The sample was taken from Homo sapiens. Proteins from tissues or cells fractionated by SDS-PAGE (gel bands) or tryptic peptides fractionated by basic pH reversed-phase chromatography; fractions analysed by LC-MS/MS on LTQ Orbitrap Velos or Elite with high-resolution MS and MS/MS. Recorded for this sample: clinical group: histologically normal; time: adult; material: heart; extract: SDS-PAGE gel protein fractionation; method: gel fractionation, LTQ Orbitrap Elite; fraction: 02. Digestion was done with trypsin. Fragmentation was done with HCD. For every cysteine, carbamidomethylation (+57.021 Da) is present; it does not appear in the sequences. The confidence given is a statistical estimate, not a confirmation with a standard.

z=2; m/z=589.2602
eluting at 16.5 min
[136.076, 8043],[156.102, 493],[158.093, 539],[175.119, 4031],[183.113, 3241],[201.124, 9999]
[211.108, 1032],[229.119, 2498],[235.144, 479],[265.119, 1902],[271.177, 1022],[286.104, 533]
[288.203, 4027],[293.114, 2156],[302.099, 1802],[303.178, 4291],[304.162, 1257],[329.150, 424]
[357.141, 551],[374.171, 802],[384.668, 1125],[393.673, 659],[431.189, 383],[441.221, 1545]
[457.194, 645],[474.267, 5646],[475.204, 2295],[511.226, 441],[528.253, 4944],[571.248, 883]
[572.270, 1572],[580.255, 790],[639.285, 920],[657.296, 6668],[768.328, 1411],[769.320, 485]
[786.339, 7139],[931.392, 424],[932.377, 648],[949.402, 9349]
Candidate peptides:
#1 EVYEESHER	99%
Molecular formula: C49H72N14O20; Calculated mass: 1176.5047 Da; Matched intensity: 73%; Backbone bonds with an ion: 7 of 8; From protein: Titin (TTN, Q8WZ42); Protein positions: 10082-10090; Taxon: Homo sapiens; Neutral mass: 1176.506 Da
Assigned peaks: 136.076 (immonium Y); 158.093 (y1-NH3); 175.119 (y1); 201.124 (a2); 211.108 (b2-H2O); 229.119 (b2); 265.119 (YE-CO internal); 293.114 (YE internal); 304.162 (y2); 329.150 (y5(2+)); 374.171 (b3-H2O); 384.668 (y6-H2O(2+)); 393.673 (y6(2+)); 441.221 (y3); 475.204 (y7(2+)); 511.226 (y4-NH3); 528.253 (y4); 580.255 (prec-H2O(2+)); 639.285 (y5-H2O); 657.296 (y5); 768.328 (y6-H2O); 786.339 (y6); 931.392 (y7-H2O); 932.377 (y7-NH3); 949.402 (y7)